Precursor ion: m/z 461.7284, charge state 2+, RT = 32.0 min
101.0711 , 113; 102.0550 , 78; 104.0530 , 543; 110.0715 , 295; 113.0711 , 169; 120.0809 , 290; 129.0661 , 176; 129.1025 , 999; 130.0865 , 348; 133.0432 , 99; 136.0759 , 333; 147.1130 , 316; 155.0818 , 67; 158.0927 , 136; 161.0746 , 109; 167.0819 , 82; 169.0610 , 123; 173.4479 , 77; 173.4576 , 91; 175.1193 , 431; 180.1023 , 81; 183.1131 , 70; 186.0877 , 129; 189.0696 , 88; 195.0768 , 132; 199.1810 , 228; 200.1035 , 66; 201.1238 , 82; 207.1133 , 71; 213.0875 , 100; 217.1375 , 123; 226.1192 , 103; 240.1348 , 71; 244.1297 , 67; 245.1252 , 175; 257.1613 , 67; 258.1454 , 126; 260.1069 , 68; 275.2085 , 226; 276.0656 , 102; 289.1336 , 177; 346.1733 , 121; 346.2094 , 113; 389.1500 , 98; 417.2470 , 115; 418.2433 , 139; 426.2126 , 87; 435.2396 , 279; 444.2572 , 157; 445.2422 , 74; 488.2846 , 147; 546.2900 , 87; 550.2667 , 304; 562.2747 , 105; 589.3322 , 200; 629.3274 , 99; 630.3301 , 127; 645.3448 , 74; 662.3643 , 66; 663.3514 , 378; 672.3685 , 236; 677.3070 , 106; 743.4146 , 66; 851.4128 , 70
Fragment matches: y1 +K 147.1130, y2 +K 275.2085, y3 +C[+57.0215] 435.2396, y4 +D 550.2667, y5 +L 663.3514, y7 +GM 851.4128, y7(2+) 426.2126, b2 +AG 129.0661, b3 +M 260.1069, y1-H2O 129.1025, y1-NH3 130.0865, y5-H2O 645.3448, a2 101.0711, int. LDC[+57.0215] 389.1500, imm(M) 104.0530, imm(C(cam)) 133.0432
Likeliest peptide: AGMLDC[+57.0215]KK (confidence 0.99)
Modified residues: carbamidomethylation on C6
Molecular formula: C37H67N11O12S2
Theoretical neutral mass: 921.4412 Da
Mass error: +1.1 ppm
Intensity explained: 40%
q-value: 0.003
Protein: Elongation factor Ts (tsf, Q8R600)
Protein's organism: Fusobacterium nucleatum
Order not shown by the fragments: none

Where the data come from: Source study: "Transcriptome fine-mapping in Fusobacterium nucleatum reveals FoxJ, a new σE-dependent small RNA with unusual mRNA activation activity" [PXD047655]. The sample analysed here came from Fusobacterium nucleatum subsp. nucleatum ATCC 23726. The sample: strain: ATCC 23726; material: cells; genome: NZ_CP028109.1. Proteins were proteolysed with trypsin. The instrument in this experiment was Orbitrap Fusion; ions were fragmented by HCD.